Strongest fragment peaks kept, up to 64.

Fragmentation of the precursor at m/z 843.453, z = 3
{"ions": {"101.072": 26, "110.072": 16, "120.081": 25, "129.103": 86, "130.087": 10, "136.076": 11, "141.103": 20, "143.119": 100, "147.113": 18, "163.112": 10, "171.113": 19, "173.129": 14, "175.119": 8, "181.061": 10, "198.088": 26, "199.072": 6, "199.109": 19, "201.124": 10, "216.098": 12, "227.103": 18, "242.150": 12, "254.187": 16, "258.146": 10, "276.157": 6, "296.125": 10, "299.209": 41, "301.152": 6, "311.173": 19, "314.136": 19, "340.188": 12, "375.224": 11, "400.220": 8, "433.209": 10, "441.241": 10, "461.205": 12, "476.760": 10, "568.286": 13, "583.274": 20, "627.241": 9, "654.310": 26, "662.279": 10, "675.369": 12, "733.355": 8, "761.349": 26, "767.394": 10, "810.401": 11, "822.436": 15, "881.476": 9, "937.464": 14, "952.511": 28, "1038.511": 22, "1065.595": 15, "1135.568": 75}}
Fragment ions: 147.113 (y(1) +K), 276.157 (y(2) +E), 375.224 (y(3) +V), 675.369 (y(6) +SNV), 822.436 (y(7) +F), 937.464 (y(8) +D), 1038.511 (y(9) +T), 1135.568 (y(10) +P), 568.286 (y(10)++), 171.113 (b(1) +(cam)-L), 299.209 (b(2) +K), 881.476 (b(8)), 441.241 (b(8)++), 952.511 (b(9) +A), 476.760 (b(9)++), 1065.595 (b(10) +L), 129.103 (y(1)-H2O), 130.087 (y(1)-NH3), 258.146 (y(2)-H2O), 141.103 (b(2)-H2O++), 143.119 (a(1)), 173.129 (internal SL-CO), 198.088 (internal QS-H2O), 199.109 (internal PT), 201.124 (internal SL), 216.098 (internal QS), 227.103 (internal PE), 242.150 (internal LQ), 296.125 (internal PTD-H2O), 301.152 (internal SNV), 314.136 (internal PTD), 340.188 (internal PEL), 400.220 (internal ALQS), 461.205 (internal PTDF), 583.274 (internal PELGGE), 662.279 (internal PTDFSN), 101.072 (immonium Q), 120.081 (immonium F)
Putative IDs:
1. (cam)-LKPELGGEALQSLPTDFSNVVEK (favoured, 80%)
2. LK(cam)PELGGEALQSLPTDFSNVVEK (outside chance, 5%)
The fragments leave the site open.
Organism: Equus caballus

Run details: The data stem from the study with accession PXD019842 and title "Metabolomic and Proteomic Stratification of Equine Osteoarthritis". The sample under study is from Equus caballus. The sample: material: synovial fluid; extract: native (no depletion). For digestion, trypsin was used. What were the spectra measured on? Q Exactive.